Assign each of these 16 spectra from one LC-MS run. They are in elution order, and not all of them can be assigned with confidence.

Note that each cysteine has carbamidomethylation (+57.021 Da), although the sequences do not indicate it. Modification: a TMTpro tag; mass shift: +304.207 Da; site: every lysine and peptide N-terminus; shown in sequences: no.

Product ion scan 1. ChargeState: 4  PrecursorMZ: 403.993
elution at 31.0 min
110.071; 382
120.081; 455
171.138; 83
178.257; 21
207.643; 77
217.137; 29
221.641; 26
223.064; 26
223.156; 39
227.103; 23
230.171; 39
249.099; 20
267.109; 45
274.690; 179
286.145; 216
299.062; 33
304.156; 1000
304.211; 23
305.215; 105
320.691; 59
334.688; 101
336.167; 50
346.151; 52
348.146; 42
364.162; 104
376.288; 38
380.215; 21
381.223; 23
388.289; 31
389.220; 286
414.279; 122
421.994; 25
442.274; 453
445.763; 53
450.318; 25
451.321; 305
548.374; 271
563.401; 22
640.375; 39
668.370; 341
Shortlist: {"HPEHIFPK": "95%"}
Modifications: only the fixed ones; Calculated mass: 1611.9382 Da; Cleavages seen: 4 of 7; Source protein: Small ribosomal subunit protein uS9m (Mrps9, Q9D7N3); Neutral mass: 1611.943 Da; Order not fixed by the main ion series: P2-E3, H4-F6
Fragment ions:
110.071; 382 imm. H
120.081; 455 imm. F
171.138; 83 ?
178.257; 21 ?
207.643; 77 ?
217.137; 29 ?
221.641; 26 b1^2
223.064; 26 ?
223.156; 39 ?
227.103; 23 PE internal
230.171; 39 ?
249.099; 20 EH-18 internal
267.109; 45 EH internal
274.690; 179 y2^2
286.145; 216 ?
299.062; 33 ?
304.156; 1000 ?
304.211; 23 ?
305.215; 105 intact tag
320.691; 59 ?
334.688; 101 b3^2
336.167; 50 ?
346.151; 52 PEH-18 internal
348.146; 42 ?
364.162; 104 PEH internal
376.288; 38 ?
380.215; 21 ?
381.223; 23 ?
388.289; 31 ?
389.220; 286 ?
414.279; 122 a1
421.994; 25 ?
442.274; 453 b1
445.763; 53 ?
450.318; 25 ?
451.321; 305 y1
548.374; 271 y2
563.401; 22 ?
640.375; 39 a3
668.370; 341 b3

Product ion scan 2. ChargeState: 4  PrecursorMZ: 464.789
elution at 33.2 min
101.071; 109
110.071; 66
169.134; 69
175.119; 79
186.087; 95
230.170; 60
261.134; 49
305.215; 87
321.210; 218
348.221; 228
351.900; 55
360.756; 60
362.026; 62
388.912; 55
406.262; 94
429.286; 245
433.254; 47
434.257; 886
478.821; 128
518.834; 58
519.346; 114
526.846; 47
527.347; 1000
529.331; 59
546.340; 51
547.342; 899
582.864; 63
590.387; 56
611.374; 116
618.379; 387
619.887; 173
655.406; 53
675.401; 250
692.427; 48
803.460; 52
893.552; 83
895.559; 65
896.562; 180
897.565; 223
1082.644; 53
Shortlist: {"ELAGQPVHLKR": "99%"}
Modifications: only the fixed ones; Calculated mass: 1855.1289 Da; Cleavages seen: 9 of 10; Source protein: Calpain-1 catalytic subunit (Capn1, O35350); Neutral mass: 1855.127 Da; Order not fixed by the main ion series: L9-K10
Fragment ions:
101.071; 109 imm. Q
110.071; 66 imm. H
169.134; 69 ?
175.119; 79 y1
186.087; 95 GQ internal
230.170; 60 ?
261.134; 49 ?
305.215; 87 intact tag
321.210; 218 ?
348.221; 228 ?
351.900; 55 y6^3
360.756; 60 y3^2
362.026; 62 ?
388.912; 55 ?
406.262; 94 a1
429.286; 245 y4^2
433.254; 47 ?
434.257; 886 b1
478.821; 128 y5^2
518.834; 58 y6-17^2
519.346; 114 a2
526.846; 47 ?
527.347; 1000 y6^2
529.331; 59 b2-18
546.340; 51 ?
547.342; 899 b2
582.864; 63 y7-17^2
590.387; 56 a3
611.374; 116 y8-17^2
618.379; 387 b3
619.887; 173 y8^2
655.406; 53 y9^2
675.401; 250 b4
692.427; 48 ?
803.460; 52 b5
893.552; 83 ?
895.559; 65 ?
896.562; 180 ?
897.565; 223 ?
1082.644; 53 ?

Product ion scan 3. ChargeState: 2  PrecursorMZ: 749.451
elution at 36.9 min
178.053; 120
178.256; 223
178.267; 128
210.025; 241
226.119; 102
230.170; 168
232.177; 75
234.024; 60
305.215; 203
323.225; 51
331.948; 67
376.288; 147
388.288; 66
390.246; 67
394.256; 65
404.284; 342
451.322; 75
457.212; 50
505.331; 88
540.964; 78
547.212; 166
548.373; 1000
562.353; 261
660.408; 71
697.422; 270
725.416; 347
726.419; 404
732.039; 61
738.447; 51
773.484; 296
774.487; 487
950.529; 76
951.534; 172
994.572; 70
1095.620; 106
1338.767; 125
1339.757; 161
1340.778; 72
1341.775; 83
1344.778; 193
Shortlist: {"VTGYPQPK": "99%"}
Modifications: only the fixed ones; Calculated mass: 1496.8848 Da; Cleavages seen: 6 of 7; Source protein: Titin (Ttn, A2ASS6); Neutral mass: 1496.887 Da; Order not fixed by the main ion series: P5-Q6
Fragment ions:
178.053; 120 ?
178.256; 223 ?
178.267; 128 ?
210.025; 241 ?
226.119; 102 ?
230.170; 168 ?
232.177; 75 ?
234.024; 60 ?
305.215; 203 intact tag
323.225; 51 ?
331.948; 67 ?
376.288; 147 a1
388.288; 66 ?
390.246; 67 ?
394.256; 65 ?
404.284; 342 b1
451.322; 75 y1
457.212; 50 ?
505.331; 88 b2
540.964; 78 ?
547.212; 166 ?
548.373; 1000 y2
562.353; 261 b3
660.408; 71 ?
697.422; 270 a4
725.416; 347 b4
726.419; 404 ?
732.039; 61 ?
738.447; 51 ?
773.484; 296 y4
774.487; 487 ?
950.529; 76 b6
951.534; 172 ?
994.572; 70 ?
1095.620; 106 ?
1338.767; 125 ?
1339.757; 161 ?
1340.778; 72 ?
1341.775; 83 ?
1344.778; 193 ?

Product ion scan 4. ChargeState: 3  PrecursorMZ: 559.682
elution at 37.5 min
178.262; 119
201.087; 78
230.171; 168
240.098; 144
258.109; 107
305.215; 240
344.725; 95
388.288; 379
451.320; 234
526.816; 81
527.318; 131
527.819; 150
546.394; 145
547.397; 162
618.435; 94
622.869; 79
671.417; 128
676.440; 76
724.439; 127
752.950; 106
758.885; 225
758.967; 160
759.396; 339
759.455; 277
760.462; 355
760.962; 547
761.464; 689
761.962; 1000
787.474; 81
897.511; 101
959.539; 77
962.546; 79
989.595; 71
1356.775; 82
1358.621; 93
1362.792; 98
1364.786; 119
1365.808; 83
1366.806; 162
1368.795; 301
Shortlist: {"NLRPEVNVK": "90%"}
Modifications: only the fixed ones; Calculated mass: 1676.0230 Da; Cleavages seen: 2 of 8; Source protein: MKIAA4087 protein (Lama2, Q5DTP0); Neutral mass: 1676.024 Da; Order not fixed by the main ion series: N1-R3, P4-V8
Fragment ions:
178.262; 119 ?
201.087; 78 ?
230.171; 168 ?
240.098; 144 ?
258.109; 107 ?
305.215; 240 intact tag
344.725; 95 b3^2
388.288; 379 ?
451.320; 234 y1
526.816; 81 ?
527.318; 131 ?
527.819; 150 ?
546.394; 145 ?
547.397; 162 ?
618.435; 94 ?
622.869; 79 ?
671.417; 128 b3-17
676.440; 76 ?
724.439; 127 ?
752.950; 106 ?
758.885; 225 ?
758.967; 160 ?
759.396; 339 ?
759.455; 277 ?
760.462; 355 ?
760.962; 547 ?
761.464; 689 ?
761.962; 1000 ?
787.474; 81 ?
897.511; 101 b5-17
959.539; 77 ?
962.546; 79 ?
989.595; 71 y6
1356.775; 82 ?
1358.621; 93 ?
1362.792; 98 ?
1364.786; 119 ?
1365.808; 83 ?
1366.806; 162 ?
1368.795; 301 ?

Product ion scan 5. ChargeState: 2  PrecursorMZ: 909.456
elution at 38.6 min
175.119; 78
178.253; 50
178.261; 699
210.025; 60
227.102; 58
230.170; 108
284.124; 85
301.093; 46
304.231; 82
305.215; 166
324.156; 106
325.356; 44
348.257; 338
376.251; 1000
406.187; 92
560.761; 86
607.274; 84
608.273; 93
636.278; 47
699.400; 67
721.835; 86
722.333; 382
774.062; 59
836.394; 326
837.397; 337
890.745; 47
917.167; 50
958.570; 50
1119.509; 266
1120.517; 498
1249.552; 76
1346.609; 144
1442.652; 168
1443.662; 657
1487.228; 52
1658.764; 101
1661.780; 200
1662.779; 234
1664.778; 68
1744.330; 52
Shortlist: {"APPEPADSLTEACR": "90%"}
Modifications: only the fixed ones; Calculated mass: 1816.8950 Da; Cleavages seen: 6 of 13; Source protein: Huntingtin-interacting protein 1 (Hip1, Q8VD75); Neutral mass: 1816.897 Da; Order not fixed by the main ion series: P2-E4, P5-D7, S8-L9, T10-E11, A12-C13
Fragment ions:
175.119; 78 y1
178.253; 50 ?
178.261; 699 ?
210.025; 60 ?
227.102; 58 ?
230.170; 108 ?
284.124; 85 PAD internal
301.093; 46 ?
304.231; 82 ?
305.215; 166 intact tag
324.156; 106 PPE internal
325.356; 44 ?
348.257; 338 a1
376.251; 1000 b1
406.187; 92 y3
560.761; 86 ?
607.274; 84 PPEPAD internal
608.273; 93 ?
636.278; 47 y5
699.400; 67 b4
721.835; 86 y13^2
722.333; 382 ?
774.062; 59 ?
836.394; 326 y7
837.397; 337 y7 isotope
890.745; 47 ?
917.167; 50 ?
958.570; 50 ?
1119.509; 266 y10
1120.517; 498 ?
1249.552; 76 ?
1346.609; 144 ?
1442.652; 168 y13
1443.662; 657 ?
1487.228; 52 ?
1658.764; 101 ?
1661.780; 200 ?
1662.779; 234 ?
1664.778; 68 ?
1744.330; 52 ?

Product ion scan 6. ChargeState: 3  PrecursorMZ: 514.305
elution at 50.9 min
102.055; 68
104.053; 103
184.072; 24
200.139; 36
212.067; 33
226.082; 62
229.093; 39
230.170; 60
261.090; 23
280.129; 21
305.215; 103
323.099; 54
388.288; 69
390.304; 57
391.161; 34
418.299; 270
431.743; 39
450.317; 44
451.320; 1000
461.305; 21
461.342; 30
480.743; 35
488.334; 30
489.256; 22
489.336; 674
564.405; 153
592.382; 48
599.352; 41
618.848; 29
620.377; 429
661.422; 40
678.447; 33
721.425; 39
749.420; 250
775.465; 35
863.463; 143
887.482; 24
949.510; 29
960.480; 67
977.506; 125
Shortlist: {"LAMENNIK": "99%"}
Modifications: only the fixed ones; Calculated mass: 1539.8940 Da; Cleavages seen: 7 of 7; Source protein: Lipoamide acyltransferase component of branched-chain alpha-keto acid dehydrogenase complex, mitochondrial (Dbt, P53395); Neutral mass: 1539.893 Da; Order not fixed by the main ion series: none
Fragment ions:
102.055; 68 imm. E
104.053; 103 imm. M
184.072; 24 ?
200.139; 36 ?
212.067; 33 ?
226.082; 62 ?
229.093; 39 NN internal
230.170; 60 ?
261.090; 23 ME internal
280.129; 21 ?
305.215; 103 intact tag
323.099; 54 ?
388.288; 69 ?
390.304; 57 a1
391.161; 34 ?
418.299; 270 b1
431.743; 39 ?
450.317; 44 ?
451.320; 1000 y1
461.305; 21 ?
461.342; 30 a2
480.743; 35 ?
488.334; 30 ?
489.256; 22 ?
489.336; 674 b2
564.405; 153 y2
592.382; 48 a3
599.352; 41 ?
618.848; 29 ?
620.377; 429 b3
661.422; 40 y3-17
678.447; 33 y3
721.425; 39 a4
749.420; 250 b4
775.465; 35 y4-17
863.463; 143 b5
887.482; 24 ?
949.510; 29 a6
960.480; 67 b6-17
977.506; 125 b6

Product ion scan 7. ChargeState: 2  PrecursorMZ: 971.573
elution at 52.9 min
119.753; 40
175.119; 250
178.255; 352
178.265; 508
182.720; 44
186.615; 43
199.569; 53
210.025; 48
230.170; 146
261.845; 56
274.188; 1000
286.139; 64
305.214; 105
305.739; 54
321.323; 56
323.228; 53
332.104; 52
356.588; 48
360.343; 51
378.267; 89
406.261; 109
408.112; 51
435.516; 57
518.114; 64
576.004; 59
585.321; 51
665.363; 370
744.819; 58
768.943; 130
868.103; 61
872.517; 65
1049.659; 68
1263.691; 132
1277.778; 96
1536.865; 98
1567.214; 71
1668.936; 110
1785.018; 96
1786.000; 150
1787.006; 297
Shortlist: {"TPNKIDLYDVR": "90%"}
Modifications: only the fixed ones; Calculated mass: 1941.1181 Da; Cleavages seen: 5 of 10; Source protein: Voltage-dependent calcium channel subunit alpha-2/delta-1 (Cacna2d1, O08532); Neutral mass: 1941.131 Da; Order not fixed by the main ion series: P2-K4, I5-D6, L7-D9
Fragment ions:
119.753; 40 ?
175.119; 250 y1
178.255; 352 ?
178.265; 508 ?
182.720; 44 ?
186.615; 43 ?
199.569; 53 ?
210.025; 48 ?
230.170; 146 ?
261.845; 56 ?
274.188; 1000 y2
286.139; 64 ?
305.214; 105 intact tag
305.739; 54 ?
321.323; 56 ?
323.228; 53 ?
332.104; 52 ?
356.588; 48 ?
360.343; 51 ?
378.267; 89 a1
406.261; 109 b1
408.112; 51 ?
435.516; 57 ?
518.114; 64 ?
576.004; 59 ?
585.321; 51 ?
665.363; 370 y5
744.819; 58 ?
768.943; 130 y10^2
868.103; 61 ?
872.517; 65 PNKID internal
1049.659; 68 b4
1263.691; 132 ?
1277.778; 96 b6
1536.865; 98 y10
1567.214; 71 ?
1668.936; 110 b9
1785.018; 96 ?
1786.000; 150 ?
1787.006; 297 ?

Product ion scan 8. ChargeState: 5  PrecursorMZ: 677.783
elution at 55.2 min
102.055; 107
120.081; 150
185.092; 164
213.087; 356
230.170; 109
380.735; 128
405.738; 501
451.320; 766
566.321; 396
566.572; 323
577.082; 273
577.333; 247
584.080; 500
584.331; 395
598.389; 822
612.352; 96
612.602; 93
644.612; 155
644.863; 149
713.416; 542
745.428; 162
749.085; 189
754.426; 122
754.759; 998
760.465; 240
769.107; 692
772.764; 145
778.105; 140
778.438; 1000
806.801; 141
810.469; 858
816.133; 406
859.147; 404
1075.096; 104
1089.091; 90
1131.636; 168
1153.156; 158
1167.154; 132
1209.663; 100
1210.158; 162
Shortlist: {"RIADENGKPRPAFSNALEPDFK": "90%"}
Modifications: only the fixed ones; Calculated mass: 3383.8772 Da; Cleavages seen: 8 of 21; Source protein: Dystroglycan 1 (Dag1, Q62165); Neutral mass: 3383.879 Da; Order not fixed by the main ion series: R1-D4, E5-N15
Fragment ions:
102.055; 107 imm. E
120.081; 150 imm. F
185.092; 164 PD-28 internal
213.087; 356 PD internal
230.170; 109 ?
380.735; 128 b4^2
405.738; 501 y4^2
451.320; 766 y1
566.321; 396 ?
566.572; 323 ?
577.082; 273 ?
577.333; 247 ?
584.080; 500 ?
584.331; 395 ?
598.389; 822 y2
612.352; 96 ?
612.602; 93 ?
644.612; 155 ?
644.863; 149 ?
713.416; 542 y3
745.428; 162 ?
749.085; 189 ?
754.426; 122 ?
754.759; 998 b15^3
760.465; 240 b4
769.107; 692 ?
772.764; 145 ?
778.105; 140 ?
778.438; 1000 b16^3
806.801; 141 ?
810.469; 858 y4
816.133; 406 b17^3
859.147; 404 b18^3
1075.096; 104 ?
1089.091; 90 ?
1131.636; 168 b15^2
1153.156; 158 ?
1167.154; 132 b16^2
1209.663; 100 ?
1210.158; 162 ?

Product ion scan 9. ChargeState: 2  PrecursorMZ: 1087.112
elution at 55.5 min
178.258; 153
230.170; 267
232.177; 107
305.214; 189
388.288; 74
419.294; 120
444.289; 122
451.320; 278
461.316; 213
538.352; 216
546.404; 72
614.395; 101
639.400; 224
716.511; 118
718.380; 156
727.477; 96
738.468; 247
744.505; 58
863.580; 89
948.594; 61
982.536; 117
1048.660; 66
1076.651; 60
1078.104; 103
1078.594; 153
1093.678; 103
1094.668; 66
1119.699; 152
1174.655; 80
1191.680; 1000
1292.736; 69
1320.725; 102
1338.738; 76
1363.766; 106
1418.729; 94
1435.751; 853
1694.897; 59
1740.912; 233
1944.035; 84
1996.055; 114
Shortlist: {"RIGIFGQDEDVTSK": "99%"}
Modifications: only the fixed ones; Calculated mass: 2172.2036 Da; Cleavages seen: 10 of 13; Source protein: Sarcoplasmic/endoplasmic reticulum calcium ATPase 2 (Atp2a2, O55143); Neutral mass: 2172.209 Da; Order not fixed by the main ion series: I2-I4, F5-G6
Fragment ions:
178.258; 153 ?
230.170; 267 ?
232.177; 107 ?
305.214; 189 intact tag
388.288; 74 ?
419.294; 120 ?
444.289; 122 ?
451.320; 278 y1
461.316; 213 b1
538.352; 216 y2
546.404; 72 a2
614.395; 101 b3-17
639.400; 224 y3
716.511; 118 a4
718.380; 156 b10^2
727.477; 96 b4-17
738.468; 247 y4
744.505; 58 b4
863.580; 89 ?
948.594; 61 b6
982.536; 117 y6
1048.660; 66 a7
1076.651; 60 b7
1078.104; 103 p-18^2
1078.594; 153 p-17^2
1093.678; 103 ?
1094.668; 66 ?
1119.699; 152 ?
1174.655; 80 b8-17
1191.680; 1000 b8
1292.736; 69 a9
1320.725; 102 b9
1338.738; 76 ?
1363.766; 106 ?
1418.729; 94 b10-17
1435.751; 853 b10
1694.897; 59 y13-18
1740.912; 233 ?
1944.035; 84 ?
1996.055; 114 ?

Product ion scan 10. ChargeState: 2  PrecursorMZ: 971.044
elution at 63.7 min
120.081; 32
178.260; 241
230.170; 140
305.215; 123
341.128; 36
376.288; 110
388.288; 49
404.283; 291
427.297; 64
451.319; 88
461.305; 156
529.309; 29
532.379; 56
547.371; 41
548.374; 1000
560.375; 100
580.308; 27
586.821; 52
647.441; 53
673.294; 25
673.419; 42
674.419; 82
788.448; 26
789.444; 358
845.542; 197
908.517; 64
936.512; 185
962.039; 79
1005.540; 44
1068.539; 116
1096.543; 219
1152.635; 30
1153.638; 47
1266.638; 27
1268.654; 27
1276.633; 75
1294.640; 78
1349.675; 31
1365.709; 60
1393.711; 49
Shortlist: {"VGVNDFCPTVPK": "99%"}
Modifications: only the fixed ones; Calculated mass: 1940.0687 Da; Cleavages seen: 10 of 11; Source protein: Asporin (Aspn, Q99MQ4); Neutral mass: 1940.073 Da; Order not fixed by the main ion series: P8-T9
Fragment ions:
120.081; 32 imm. F
178.260; 241 ?
230.170; 140 ?
305.215; 123 intact tag
341.128; 36 ?
376.288; 110 a1
388.288; 49 ?
404.283; 291 b1
427.297; 64 ?
451.319; 88 y1
461.305; 156 b2
529.309; 29 ?
532.379; 56 a3
547.371; 41 ?
548.374; 1000 y2
560.375; 100 b3
580.308; 27 ?
586.821; 52 ?
647.441; 53 y3
673.294; 25 ?
673.419; 42 ?
674.419; 82 b4
788.448; 26 ?
789.444; 358 b5
845.542; 197 y5
908.517; 64 a6
936.512; 185 b6
962.039; 79 p-18^2
1005.540; 44 ?
1068.539; 116 ?
1096.543; 219 b7
1152.635; 30 y7
1153.638; 47 ?
1266.638; 27 ?
1268.654; 27 ?
1276.633; 75 b9-18
1294.640; 78 b9
1349.675; 31 ?
1365.709; 60 a10
1393.711; 49 b10

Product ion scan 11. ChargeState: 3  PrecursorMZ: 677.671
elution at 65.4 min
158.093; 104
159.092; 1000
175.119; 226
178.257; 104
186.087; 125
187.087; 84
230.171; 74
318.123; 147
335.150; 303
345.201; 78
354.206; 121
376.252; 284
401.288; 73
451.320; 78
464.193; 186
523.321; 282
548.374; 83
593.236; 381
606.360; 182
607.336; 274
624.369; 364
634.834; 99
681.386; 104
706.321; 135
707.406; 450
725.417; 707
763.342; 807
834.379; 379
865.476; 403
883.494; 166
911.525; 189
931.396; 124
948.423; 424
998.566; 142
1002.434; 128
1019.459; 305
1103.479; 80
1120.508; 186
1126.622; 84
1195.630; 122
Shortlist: {"AFTTWTANAGIEECR": "99%"}
Modifications: only the fixed ones; Calculated mass: 2029.9852 Da; Cleavages seen: 14 of 14; Neutral mass: 2029.991 Da; Order not fixed by the main ion series: none
Fragment ions:
158.093; 104 y1-17
159.092; 1000 imm. W
175.119; 226 y1
178.257; 104 ?
186.087; 125 AN internal
187.087; 84 ?
230.171; 74 ?
318.123; 147 y2-17
335.150; 303 y2
345.201; 78 ?
354.206; 121 ?
376.252; 284 b1
401.288; 73 ?
451.320; 78 ?
464.193; 186 y3
523.321; 282 b2
548.374; 83 ?
593.236; 381 y4
606.360; 182 b3-18
607.336; 274 ?
624.369; 364 b3
634.834; 99 ?
681.386; 104 ?
706.321; 135 y5
707.406; 450 b4-18
725.417; 707 b4
763.342; 807 y6
834.379; 379 y7
865.476; 403 ?
883.494; 166 ?
911.525; 189 ?
931.396; 124 y8-17
948.423; 424 y8
998.566; 142 ?
1002.434; 128 y9-17
1019.459; 305 y9
1103.479; 80 y10-17
1120.508; 186 y10
1126.622; 84 ?
1195.630; 122 ?

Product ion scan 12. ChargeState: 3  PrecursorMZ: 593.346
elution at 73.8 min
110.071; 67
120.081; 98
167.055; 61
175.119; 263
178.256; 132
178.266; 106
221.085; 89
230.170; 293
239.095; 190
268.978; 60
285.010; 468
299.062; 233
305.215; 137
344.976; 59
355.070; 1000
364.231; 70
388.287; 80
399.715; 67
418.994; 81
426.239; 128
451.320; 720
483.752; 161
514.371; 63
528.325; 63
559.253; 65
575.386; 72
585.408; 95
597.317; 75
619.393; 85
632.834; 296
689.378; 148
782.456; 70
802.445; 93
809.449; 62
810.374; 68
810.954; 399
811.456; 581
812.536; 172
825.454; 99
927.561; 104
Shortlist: {"QRFDDNLAILLR": "99%"}
Modifications: only the fixed ones; Calculated mass: 1777.0171 Da; Cleavages seen: 6 of 11; Source protein: Three-prime repair exonuclease 1 (Trex1, Q91XB0); Neutral mass: 1777.016 Da; Order not fixed by the main ion series: Q1-D4, N6-L7
Fragment ions:
110.071; 67 ?
120.081; 98 imm. F
167.055; 61 ?
175.119; 263 y1
178.256; 132 ?
178.266; 106 ?
221.085; 89 ?
230.170; 293 ?
239.095; 190 ?
268.978; 60 ?
285.010; 468 ?
299.062; 233 ?
305.215; 137 intact tag
344.976; 59 ?
355.070; 1000 ?
364.231; 70 ?
388.287; 80 ?
399.715; 67 ?
418.994; 81 ?
426.239; 128 b4^2
451.320; 720 ?
483.752; 161 b5^2
514.371; 63 y4
528.325; 63 ?
559.253; 65 ?
575.386; 72 ?
585.408; 95 y5
597.317; 75 b7^2
619.393; 85 ?
632.834; 296 b8^2
689.378; 148 b9^2
782.456; 70 ?
802.445; 93 ?
809.449; 62 ?
810.374; 68 ?
810.954; 399 ?
811.456; 581 ?
812.536; 172 y7
825.454; 99 ?
927.561; 104 y8

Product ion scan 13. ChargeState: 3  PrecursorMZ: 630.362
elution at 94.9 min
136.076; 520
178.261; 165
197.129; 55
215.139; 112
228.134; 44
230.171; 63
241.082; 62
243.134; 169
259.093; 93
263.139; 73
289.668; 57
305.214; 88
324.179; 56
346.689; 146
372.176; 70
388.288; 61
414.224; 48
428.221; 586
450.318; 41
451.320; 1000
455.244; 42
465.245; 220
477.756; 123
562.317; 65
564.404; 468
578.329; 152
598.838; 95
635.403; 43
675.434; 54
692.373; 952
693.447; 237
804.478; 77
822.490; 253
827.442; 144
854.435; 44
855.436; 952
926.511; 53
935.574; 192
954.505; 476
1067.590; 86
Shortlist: {"CLNYVLEELK": "99%"}
Modifications: only the fixed ones; Calculated mass: 1888.0625 Da; Cleavages seen: 9 of 9; Source protein: Proline dehydrogenase 1, mitochondrial (Prodh, Q9WU79); Neutral mass: 1888.064 Da; Order not fixed by the main ion series: none
Fragment ions:
136.076; 520 imm. Y
178.261; 165 ?
197.129; 55 ?
215.139; 112 LE-28 internal
228.134; 44 LN internal
230.171; 63 ?
241.082; 62 EE-18 internal
243.134; 169 LE internal
259.093; 93 EE internal
263.139; 73 YV internal
289.668; 57 ?
305.214; 88 intact tag
324.179; 56 ?
346.689; 146 ?
372.176; 70 LEE internal
388.288; 61 ?
414.224; 48 ?
428.221; 586 ?
450.318; 41 ?
451.320; 1000 y1
455.244; 42 ?
465.245; 220 b1
477.756; 123 ?
562.317; 65 ?
564.404; 468 y2
578.329; 152 b2
598.838; 95 ?
635.403; 43 ?
675.434; 54 y3-18
692.373; 952 b3
693.447; 237 y3
804.478; 77 y4-18
822.490; 253 y4
827.442; 144 a4
854.435; 44 ?
855.436; 952 b4
926.511; 53 a5
935.574; 192 y5
954.505; 476 b5
1067.590; 86 b6

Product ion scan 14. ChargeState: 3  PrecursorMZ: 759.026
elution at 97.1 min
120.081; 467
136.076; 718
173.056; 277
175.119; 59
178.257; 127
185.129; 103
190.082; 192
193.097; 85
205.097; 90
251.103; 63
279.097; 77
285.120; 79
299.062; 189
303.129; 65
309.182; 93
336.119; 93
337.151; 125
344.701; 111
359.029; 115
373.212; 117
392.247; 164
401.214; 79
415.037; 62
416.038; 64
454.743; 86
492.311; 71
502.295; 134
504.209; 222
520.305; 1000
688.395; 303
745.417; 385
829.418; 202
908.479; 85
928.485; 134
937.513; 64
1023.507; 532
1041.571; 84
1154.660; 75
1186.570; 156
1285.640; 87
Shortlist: {"SQPAGYDYVGFTNSFFGN": "99%"}
Modifications: only the fixed ones; Calculated mass: 2274.0554 Da; Cleavages seen: 10 of 17; Source protein: Spectrin alpha chain, erythrocytic 1 (Spta1, P08032); Neutral mass: 2274.056 Da; Order not fixed by the main ion series: P3-A4, G10-F15, G17-N18
Fragment ions:
120.081; 467 imm. F
136.076; 718 imm. Y
173.056; 277 y2-17
175.119; 59 ?
178.257; 127 ?
185.129; 103 ?
190.082; 192 y2
193.097; 85 ?
205.097; 90 GF internal
251.103; 63 YD-28 internal
279.097; 77 YD internal
285.120; 79 TNS-18 internal
299.062; 189 ?
303.129; 65 TNS internal
309.182; 93 ?
336.119; 93 GYD internal
337.151; 125 y3
344.701; 111 ?
359.029; 115 ?
373.212; 117 ?
392.247; 164 b1
401.214; 79 ?
415.037; 62 ?
416.038; 64 ?
454.743; 86 ?
492.311; 71 a2
502.295; 134 b2-18
504.209; 222 PAGYD internal
520.305; 1000 b2
688.395; 303 b4
745.417; 385 b5
829.418; 202 ?
908.479; 85 b6
928.485; 134 ?
937.513; 64 ?
1023.507; 532 b7
1041.571; 84 ?
1154.660; 75 ?
1186.570; 156 b8
1285.640; 87 b9

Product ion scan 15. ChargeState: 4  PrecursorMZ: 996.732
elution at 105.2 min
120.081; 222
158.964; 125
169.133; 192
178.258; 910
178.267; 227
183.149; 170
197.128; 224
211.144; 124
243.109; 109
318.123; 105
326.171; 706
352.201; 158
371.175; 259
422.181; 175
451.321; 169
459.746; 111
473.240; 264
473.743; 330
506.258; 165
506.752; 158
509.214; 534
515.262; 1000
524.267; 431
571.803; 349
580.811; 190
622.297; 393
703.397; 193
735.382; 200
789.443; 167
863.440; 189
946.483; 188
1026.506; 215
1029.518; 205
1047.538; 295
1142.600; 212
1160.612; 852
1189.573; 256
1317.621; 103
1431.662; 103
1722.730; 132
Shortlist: {"SM[Oxidation]IDNETLPVEFLGGQPLCMNQYYQILSSCR": "80%", "SMIDNETLPVEFLGGQPLCM[Oxidation]NQYYQILSSCR": "5%"}
The peaks do not settle the modification site.
Source protein: Carnitine O-acetyltransferase (Crat, P47934); Neutral mass: 3982.899 Da
Fragment ions, assuming the first:
120.081; 222 imm. F
158.964; 125 ?
169.133; 192 ?
178.258; 910 ?
178.267; 227 ?
183.149; 170 ?
197.128; 224 ?
211.144; 124 ?
243.109; 109 GGQ internal
318.123; 105 y2-17
326.171; 706 PVE internal
352.201; 158 ?
371.175; 259 PLC internal
422.181; 175 y3
451.321; 169 ?
459.746; 111 ?
473.240; 264 PVEF internal
473.743; 330 ?
506.258; 165 ?
506.752; 158 ?
509.214; 534 y4
515.262; 1000 ?
524.267; 431 ?
571.803; 349 ?
580.811; 190 ?
622.297; 393 y5
703.397; 193 b4-64
735.382; 200 y6
789.443; 167 ?
863.440; 189 y7
946.483; 188 b6-64
1026.506; 215 y8
1029.518; 205 ?
1047.538; 295 ?
1142.600; 212 ?
1160.612; 852 b8-64
1189.573; 256 y9
1317.621; 103 y10
1431.662; 103 y11
1722.730; 132 y13

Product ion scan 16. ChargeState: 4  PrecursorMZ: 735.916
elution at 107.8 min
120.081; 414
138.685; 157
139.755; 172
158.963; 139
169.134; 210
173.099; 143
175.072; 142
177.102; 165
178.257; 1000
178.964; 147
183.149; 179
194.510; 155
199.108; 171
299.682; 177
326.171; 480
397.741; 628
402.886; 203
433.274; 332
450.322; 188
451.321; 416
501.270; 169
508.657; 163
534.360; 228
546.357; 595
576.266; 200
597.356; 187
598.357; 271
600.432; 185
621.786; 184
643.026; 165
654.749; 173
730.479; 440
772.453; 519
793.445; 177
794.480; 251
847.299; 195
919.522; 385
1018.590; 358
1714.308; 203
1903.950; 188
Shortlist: {"QLPEFVPLDYSIPTEIPVM[Oxidation]K": "90%"}
Modifications: oxidation on M19; Calculated mass: 2939.6215 Da; Cleavages seen: 8 of 19; Source protein: Large ribosomal subunit protein mL65 (Mrps30, Q9D0G0); Neutral mass: 2939.635 Da; Order not fixed by the main ion series: P3-E4, P7-I16, P17-V18
Fragment ions:
120.081; 414 imm. F
138.685; 157 ?
139.755; 172 ?
158.963; 139 ?
169.134; 210 ?
173.099; 143 ?
175.072; 142 ?
177.102; 165 ?
178.257; 1000 ?
178.964; 147 ?
183.149; 179 ?
194.510; 155 ?
199.108; 171 PT internal
299.682; 177 y2^2
326.171; 480 PLD internal
397.741; 628 y4^2
402.886; 203 ?
433.274; 332 b1
450.322; 188 ?
451.321; 416 y1
501.270; 169 ?
508.657; 163 ?
534.360; 228 y2-64
546.357; 595 b2
576.266; 200 PLDYS internal
597.356; 187 ?
598.357; 271 y2
600.432; 185 ?
621.786; 184 ?
643.026; 165 ?
654.749; 173 ?
730.479; 440 y4-64
772.453; 519 b4
793.445; 177 ?
794.480; 251 y4
847.299; 195 ?
919.522; 385 b5
1018.590; 358 b6
1714.308; 203 ?
1903.950; 188 ?

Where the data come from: The biological source of the sample is Mus musculus. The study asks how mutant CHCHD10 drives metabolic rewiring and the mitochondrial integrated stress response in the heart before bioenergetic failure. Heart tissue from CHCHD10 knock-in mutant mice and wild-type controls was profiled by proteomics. Recorded for this sample: material: heart. The peptides come from proteins digested with trypsin. Instrument used: Orbitrap Fusion Lumos. Fragmentation used: HCD.